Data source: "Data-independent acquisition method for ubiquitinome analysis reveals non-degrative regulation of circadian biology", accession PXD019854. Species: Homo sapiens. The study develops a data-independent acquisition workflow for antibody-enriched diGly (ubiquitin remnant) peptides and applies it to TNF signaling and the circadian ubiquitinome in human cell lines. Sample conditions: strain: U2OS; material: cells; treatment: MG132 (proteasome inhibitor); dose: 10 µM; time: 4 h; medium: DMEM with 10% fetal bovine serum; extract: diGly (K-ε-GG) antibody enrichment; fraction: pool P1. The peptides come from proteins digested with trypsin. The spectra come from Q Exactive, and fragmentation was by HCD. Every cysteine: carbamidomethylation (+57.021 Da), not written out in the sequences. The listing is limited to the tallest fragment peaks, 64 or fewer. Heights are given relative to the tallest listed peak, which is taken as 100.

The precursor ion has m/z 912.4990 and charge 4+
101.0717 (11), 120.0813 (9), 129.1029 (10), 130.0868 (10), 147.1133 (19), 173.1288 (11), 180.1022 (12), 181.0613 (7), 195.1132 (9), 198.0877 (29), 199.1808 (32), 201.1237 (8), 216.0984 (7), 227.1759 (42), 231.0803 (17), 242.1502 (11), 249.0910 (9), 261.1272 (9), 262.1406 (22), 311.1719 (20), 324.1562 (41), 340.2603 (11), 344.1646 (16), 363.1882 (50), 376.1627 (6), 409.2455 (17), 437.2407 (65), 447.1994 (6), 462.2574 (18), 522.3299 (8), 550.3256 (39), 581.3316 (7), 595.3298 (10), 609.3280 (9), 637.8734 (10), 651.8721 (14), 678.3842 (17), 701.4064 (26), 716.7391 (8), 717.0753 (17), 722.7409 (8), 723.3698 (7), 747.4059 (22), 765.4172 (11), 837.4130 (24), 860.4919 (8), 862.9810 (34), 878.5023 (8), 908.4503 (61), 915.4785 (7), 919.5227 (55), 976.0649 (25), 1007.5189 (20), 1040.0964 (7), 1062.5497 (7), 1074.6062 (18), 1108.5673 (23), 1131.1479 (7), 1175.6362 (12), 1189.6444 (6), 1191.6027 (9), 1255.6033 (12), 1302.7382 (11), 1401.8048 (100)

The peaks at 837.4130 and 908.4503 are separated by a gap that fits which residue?
A residue mass of 71.0371, that of alanine (A), matches the observed gap of 71.0373.

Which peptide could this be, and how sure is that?
ILLFAAQASHHLVPPEIIQSLLM[Oxidation]TVANNFVTDK
Confidence: very high

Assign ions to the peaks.
| m/z | ion |
|---|---|
| 101.0717 | imm Q |
| 120.0813 | imm F |
| 129.1029 | y1-H2O |
| 130.0868 | y1-NH3 |
| 147.1133 | y1 |
| 173.1288 | internal SL-CO |
| 195.1132 | internal PP |
| 198.0877 | internal QS-H2O |
| 199.1808 | a2 |
| 201.1237 | internal SL |
| 216.0984 | internal QS |
| 227.1759 | b2 |
| 231.0803 | internal M[Oxidation]T-H2O |
| 242.1502 | internal IQ |
| 249.0910 | internal M[Oxidation]T |
| 261.1272 | internal LM[Oxidation] |
| 262.1406 | y2 |
| 324.1562 | internal PPE |
| 340.2603 | b3 |
| 363.1882 | y3 |
| 376.1627 | internal NNF |
| 437.2407 | internal PPEI |
| 447.1994 | internal ANNF |
| 462.2574 | y4 |
| 550.3256 | internal PPEII |
| 581.3316 | internal PEIIQ |
| 595.3298 | b11^2 |
| 609.3280 | y5 |
| 651.8721 | b12^2 |
| 678.3842 | internal PPEIIQ |
| 701.4064 | b13^2 |
| 722.7409 | b20^3 |
| 723.3698 | y6 |
| 837.4130 | y7 |
| 862.9810 | b16^2 |
| 908.4503 | y8 |
| 919.5227 | b17^2 |
| 976.0649 | b18^2 |
| 1007.5189 | y9 |
| 1040.0964 | b19^2 |
| 1074.6062 | b20-H2O^2 |
| 1108.5673 | y10 |
| 1131.1479 | b21-H2O^2 |
| 1189.6444 | b11 |
| 1191.6027 | y11-CH4SO |
| 1255.6033 | y11 |
| 1302.7382 | b12 |
| 1401.8048 | b13 |